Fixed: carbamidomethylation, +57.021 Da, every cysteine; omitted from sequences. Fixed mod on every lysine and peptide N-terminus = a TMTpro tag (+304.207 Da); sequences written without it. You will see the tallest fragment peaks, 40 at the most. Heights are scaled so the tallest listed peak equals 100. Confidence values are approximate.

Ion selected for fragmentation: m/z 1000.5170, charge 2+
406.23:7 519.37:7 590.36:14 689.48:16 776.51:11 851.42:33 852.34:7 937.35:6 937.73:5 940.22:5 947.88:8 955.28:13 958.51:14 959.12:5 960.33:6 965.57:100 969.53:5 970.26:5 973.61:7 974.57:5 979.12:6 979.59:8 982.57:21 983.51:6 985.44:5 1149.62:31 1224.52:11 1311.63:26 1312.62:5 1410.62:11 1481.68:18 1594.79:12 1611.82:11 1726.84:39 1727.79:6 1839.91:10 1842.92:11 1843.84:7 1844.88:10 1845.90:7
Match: TIAVSGGSGDSLFDDVR
Confidence in the match: 0.99
Monoisotopic mass: 1999.0183 Da
Precursor error: +0.6 ppm
Matched intensity: 49%
Bonds covered: 8 of 16
Taxon: Streptomyces formicae
Observed mass: 1999.019 Da
Fragment matches: 406.23 -> b1, 519.37 -> b2, 590.36 -> b3, 689.48 -> b4, 776.51 -> b5, 851.42 -> y7, 852.34 -> y7 13C, 1149.62 -> b10, 1224.52 -> y12, 1311.63 -> y13, 1312.62 -> y13 13C, 1410.62 -> y14, 1481.68 -> y15, 1594.79 -> y16, 1611.82 -> b14, 1726.84 -> b15, 1727.79 -> b15 13C

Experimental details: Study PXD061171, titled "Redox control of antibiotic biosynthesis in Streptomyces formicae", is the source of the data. This sample is of Streptomyces formicae origin. Sample conditions: material: whole-cell biomass; medium: SFM agar; time: 5 days growth. Peptides were generated by digestion with trypsin. Mass spectrometer Orbitrap Eclipse, fragmentation CID. Fragment masses are of low resolution, good to about 0.5 m/z.